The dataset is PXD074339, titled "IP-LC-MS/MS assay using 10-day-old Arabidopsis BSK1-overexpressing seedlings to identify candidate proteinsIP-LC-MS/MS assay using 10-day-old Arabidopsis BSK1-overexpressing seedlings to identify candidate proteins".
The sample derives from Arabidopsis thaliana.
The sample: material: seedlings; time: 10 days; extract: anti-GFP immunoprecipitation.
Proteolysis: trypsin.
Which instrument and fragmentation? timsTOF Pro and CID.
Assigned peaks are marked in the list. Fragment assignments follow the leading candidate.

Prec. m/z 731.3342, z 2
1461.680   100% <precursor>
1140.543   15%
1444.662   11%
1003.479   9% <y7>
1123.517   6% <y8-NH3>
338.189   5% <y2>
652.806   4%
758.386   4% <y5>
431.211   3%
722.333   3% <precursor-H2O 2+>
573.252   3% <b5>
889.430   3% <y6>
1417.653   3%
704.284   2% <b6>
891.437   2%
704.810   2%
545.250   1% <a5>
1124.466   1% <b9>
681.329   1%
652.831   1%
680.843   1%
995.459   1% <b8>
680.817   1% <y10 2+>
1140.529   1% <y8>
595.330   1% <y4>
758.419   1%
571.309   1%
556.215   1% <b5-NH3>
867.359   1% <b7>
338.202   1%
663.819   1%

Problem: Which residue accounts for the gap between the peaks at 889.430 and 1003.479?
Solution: Here the gap is 114.049, a match for asparagine (N) with its residue mass of 114.043.

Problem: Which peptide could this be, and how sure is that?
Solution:
* TGYHNMYKEYR, 99%

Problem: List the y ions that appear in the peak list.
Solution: y2, y4, y5, y6, y7, y8 and y10.

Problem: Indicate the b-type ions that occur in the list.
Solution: b5, b6, b7, b8 and b9.

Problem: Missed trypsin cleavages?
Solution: The count is 1, after K8.

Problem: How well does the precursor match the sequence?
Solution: The m/z should be 731.3326 in theory, so the error is +2.2 ppm.